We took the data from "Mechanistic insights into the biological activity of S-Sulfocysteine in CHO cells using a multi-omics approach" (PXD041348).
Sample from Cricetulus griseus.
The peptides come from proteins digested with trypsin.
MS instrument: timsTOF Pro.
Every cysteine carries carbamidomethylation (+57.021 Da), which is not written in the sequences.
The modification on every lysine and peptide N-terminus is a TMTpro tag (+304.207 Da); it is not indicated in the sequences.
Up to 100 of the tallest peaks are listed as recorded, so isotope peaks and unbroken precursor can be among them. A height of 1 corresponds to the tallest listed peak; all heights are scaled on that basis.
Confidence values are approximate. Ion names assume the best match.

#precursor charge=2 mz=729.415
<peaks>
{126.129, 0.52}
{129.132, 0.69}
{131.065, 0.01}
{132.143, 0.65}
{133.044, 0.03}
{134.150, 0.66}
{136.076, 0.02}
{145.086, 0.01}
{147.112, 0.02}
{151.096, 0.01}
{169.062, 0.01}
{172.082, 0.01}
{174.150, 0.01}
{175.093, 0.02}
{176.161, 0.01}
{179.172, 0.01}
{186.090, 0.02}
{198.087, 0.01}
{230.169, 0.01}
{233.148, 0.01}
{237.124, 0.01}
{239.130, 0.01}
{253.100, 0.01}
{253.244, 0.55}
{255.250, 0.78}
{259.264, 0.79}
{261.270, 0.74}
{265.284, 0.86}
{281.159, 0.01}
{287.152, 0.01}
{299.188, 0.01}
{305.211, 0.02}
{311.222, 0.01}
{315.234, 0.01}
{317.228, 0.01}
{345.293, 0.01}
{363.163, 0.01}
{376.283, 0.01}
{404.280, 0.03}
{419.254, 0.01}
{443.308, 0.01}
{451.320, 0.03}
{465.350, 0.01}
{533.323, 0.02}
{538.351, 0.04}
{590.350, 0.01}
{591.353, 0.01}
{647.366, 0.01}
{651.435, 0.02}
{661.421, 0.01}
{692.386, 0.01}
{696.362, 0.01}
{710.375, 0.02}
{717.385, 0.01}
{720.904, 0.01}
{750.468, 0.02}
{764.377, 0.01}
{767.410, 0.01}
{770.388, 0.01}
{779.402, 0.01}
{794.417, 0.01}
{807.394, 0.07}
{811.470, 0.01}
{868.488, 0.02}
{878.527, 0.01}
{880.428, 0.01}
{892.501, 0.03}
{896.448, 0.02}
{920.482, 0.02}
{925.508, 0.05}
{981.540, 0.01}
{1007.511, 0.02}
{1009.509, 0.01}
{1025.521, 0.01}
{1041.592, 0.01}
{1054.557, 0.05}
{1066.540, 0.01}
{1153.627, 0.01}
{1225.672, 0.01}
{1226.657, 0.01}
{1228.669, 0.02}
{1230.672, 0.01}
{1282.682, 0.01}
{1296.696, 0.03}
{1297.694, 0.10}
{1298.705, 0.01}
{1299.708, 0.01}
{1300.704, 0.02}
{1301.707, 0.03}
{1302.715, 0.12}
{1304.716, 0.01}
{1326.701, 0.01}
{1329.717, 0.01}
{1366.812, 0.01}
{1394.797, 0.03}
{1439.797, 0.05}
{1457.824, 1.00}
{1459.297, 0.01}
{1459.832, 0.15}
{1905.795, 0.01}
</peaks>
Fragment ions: 451.320 = y1; 538.351 = y2; 651.435 = y3; 811.470 = y4; 868.488 = y5; 925.508 = y6; 1054.557 = y7; 404.280 = b1; 533.323 = b2; 590.350 = b3; 647.366 = b4; 807.394 = b5; 920.482 = b6; 1007.511 = b7; 376.283 = a1; 779.402 = a5; 720.904 = prec-NH3 2+; 1457.824 = prec; 133.044 = Imm-C(cam); 126.129 = reporter; 129.132 = reporter; 132.143 = reporter; 134.150 = reporter; 591.353 = b3 isotope
Possible peptides:
  VEGGCISK [90%]
Bond coverage: 7 of 7 | From protein: Tetraspanin (Cd151, A0A061IBK7) | Protein's organism: Cricetulus griseus | Neutral mass: 1456.815 Da | Stretches of unproven order: none